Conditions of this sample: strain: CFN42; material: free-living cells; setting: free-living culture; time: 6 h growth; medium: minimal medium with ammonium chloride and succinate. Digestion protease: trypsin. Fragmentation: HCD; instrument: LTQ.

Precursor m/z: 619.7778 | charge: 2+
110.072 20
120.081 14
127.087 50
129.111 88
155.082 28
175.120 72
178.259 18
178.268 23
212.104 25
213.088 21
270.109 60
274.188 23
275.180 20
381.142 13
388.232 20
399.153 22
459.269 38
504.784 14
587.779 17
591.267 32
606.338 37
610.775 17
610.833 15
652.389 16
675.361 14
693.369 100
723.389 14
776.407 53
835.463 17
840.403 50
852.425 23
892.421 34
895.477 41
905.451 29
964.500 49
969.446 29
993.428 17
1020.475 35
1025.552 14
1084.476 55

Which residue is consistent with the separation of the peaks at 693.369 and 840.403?
With a residue mass of 147.035, methionine (M) with oxidation matches the gap of 147.034.

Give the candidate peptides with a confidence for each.
GPDEM[Oxidation]SFANVR
Conf.: 99%

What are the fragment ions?
120.081 is imm. F, 127.087 is a2+, 155.082 is b2+, 175.120 is y1+, 213.088 is internal PD, 270.109 is b3+, 274.188 is y2+, 381.142 is b4-H2O+, 388.232 is y3+, 399.153 is b4+, 459.269 is y4+, 587.779 is parent-CH4SO++, 591.267 is y10++, 606.338 is y5+, 610.775 is parent-H2O++, 675.361 is y6-H2O+, 693.369 is y6+, 776.407 is y7-CH4SO+, 840.403 is y7+, 905.451 is y8-CH4SO+, 969.446 is y8+, 1020.475 is y9-CH4SO+, 1084.476 is y9+

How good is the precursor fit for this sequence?
Taking 619.7771 as the calculated m/z, the error equals +1.1 ppm.

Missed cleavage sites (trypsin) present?
None were missed.